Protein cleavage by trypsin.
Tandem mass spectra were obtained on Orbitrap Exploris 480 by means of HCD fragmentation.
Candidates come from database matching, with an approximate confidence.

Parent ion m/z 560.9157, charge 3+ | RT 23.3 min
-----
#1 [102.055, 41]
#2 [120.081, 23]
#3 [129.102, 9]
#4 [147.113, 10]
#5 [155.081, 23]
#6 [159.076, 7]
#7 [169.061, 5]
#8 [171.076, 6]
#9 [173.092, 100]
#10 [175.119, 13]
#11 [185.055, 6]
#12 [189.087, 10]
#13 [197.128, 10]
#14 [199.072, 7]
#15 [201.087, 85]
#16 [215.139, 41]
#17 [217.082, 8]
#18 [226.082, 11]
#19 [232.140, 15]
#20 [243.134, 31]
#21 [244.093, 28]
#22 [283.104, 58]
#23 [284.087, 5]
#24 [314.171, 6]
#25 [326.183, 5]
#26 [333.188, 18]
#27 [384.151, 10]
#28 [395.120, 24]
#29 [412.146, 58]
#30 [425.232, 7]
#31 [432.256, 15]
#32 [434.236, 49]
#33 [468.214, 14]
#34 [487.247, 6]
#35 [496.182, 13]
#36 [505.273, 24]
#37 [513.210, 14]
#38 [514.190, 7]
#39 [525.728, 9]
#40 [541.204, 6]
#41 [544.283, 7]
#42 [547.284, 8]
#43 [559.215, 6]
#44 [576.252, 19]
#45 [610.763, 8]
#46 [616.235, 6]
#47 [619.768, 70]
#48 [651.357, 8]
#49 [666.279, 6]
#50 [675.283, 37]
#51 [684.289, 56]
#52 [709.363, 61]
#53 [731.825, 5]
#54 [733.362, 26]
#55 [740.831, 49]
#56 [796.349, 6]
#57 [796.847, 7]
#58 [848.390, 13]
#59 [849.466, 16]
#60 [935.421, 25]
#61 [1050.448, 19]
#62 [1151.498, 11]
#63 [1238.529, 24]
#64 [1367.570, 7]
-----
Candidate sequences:
* AEIESTDSDWDREK, probability 99%
Modified residues: none
Elemental formula: C69H105N19O30
Monoisotopic mass: 1679.7275 Da
Precursor mass error: -1.3 ppm
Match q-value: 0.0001
From protein: Chaperonin GroEL (groL, A0A2A2UAE4)
Taxon: Streptomyces albidoflavus
Observed mass: 1679.725 Da
Stretches of unproven order: A1-E2, R12-E13
Peak assignments: 147.113 y1, 432.256 y3, 547.284 y4, 733.362 y5, 848.390 y6, 935.421 y7, 468.214 y7^2+, 1050.448 y8, 525.728 y8^2+, 1151.498 y9, 576.252 y9^2+, 1238.529 y10, 619.768 y10^2+, 1367.570 y11, 684.289 y11^2+, 740.831 y12^2+, 201.087 b2, 314.171 b3, 129.102 y1-H2O, 610.763 y10-H2O^2+, 675.283 y11-H2O^2+, 731.825 y12-H2O^2+, 796.349 y13-H2O^2+, 173.092 a2, 171.076 internal ST-H2O, 189.087 internal ST, 199.072 internal ES-H2O, 215.139 internal EI-CO, 217.082 internal ES, 243.134 internal EI, 102.055 imm(E), 796.847 y13-H2O^2+ isotope